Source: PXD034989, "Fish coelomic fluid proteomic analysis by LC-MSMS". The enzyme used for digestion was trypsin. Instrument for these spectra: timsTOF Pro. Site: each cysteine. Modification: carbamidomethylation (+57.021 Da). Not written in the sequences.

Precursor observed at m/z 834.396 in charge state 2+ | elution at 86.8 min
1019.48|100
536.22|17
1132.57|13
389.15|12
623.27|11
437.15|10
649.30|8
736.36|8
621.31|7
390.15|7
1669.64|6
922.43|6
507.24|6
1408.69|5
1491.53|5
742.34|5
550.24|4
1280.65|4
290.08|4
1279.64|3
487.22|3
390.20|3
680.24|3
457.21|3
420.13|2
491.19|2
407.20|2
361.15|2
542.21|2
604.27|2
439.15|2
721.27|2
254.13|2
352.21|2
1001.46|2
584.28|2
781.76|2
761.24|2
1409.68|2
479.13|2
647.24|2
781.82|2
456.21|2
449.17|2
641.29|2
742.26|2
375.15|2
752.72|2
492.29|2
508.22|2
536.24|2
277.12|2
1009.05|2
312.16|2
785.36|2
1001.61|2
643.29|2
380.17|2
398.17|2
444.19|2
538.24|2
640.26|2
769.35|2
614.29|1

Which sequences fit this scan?
VCEFLPWIDETMK - 0.99

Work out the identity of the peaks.
- 277.12: int(EF)
- 361.15: a3
- 389.15: b3
- 390.20: int(EFL)
- 437.15: int(CEF)
- 536.22: b4
- 550.24: int(CEFL)
- 621.31: a5
- 623.27: y5
- 649.30: b5
- 736.36: y6
- 742.34: int(PWIDET)
- 922.43: y7
- 1019.48: y8
- 1132.57: y9
- 1279.64: y10
- 1280.65: y10+i
- 1408.69: y11

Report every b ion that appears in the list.
b3, b4 and b5.

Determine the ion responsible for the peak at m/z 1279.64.
m/z 1279.64 is assigned as y10, that is, the last 10 residues (FLPWIDETMK), charge 1+.

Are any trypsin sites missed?
No missed cleavages.

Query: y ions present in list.
y5, y6, y7, y8, y9, y10 and y11.